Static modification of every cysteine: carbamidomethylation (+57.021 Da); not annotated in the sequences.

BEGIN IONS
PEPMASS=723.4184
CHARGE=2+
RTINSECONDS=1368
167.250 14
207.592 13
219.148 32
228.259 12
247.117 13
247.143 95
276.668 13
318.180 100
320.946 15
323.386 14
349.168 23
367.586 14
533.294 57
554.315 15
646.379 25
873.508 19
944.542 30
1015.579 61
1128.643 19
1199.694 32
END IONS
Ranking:
- VFALAANLIAIDSK (99%)
Modifications: none
Formula: C67H112N16O19
Monoisotopic mass: 1444.8290 Da
Protein match: Complement C3 (C3, Q2UVX4)
Location: 1084-1097
Organism: Bos taurus
Measured neutral mass: 1444.822 Da
Stretches of unproven order: V1-F2, N7-L8, A10-I11, D12-K14
Fragment ions:
219.148 → a2
247.143 → b2
318.180 → b3
349.168 → y3
533.294 → y5
646.379 → y6
873.508 → y8
944.542 → y9
1015.579 → y10
1128.643 → y11
1199.694 → y12

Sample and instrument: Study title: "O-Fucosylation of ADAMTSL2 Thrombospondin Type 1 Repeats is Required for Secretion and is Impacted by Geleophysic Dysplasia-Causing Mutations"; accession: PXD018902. The biological source of the sample is Mus musculus. The sample: strain: HEK293T (expression host); material: purified recombinant ADAMTSL2-Myc-6xHis protein. Protein digestion was performed with trypsin. Instrument: Q Exactive (fragmentation by HCD).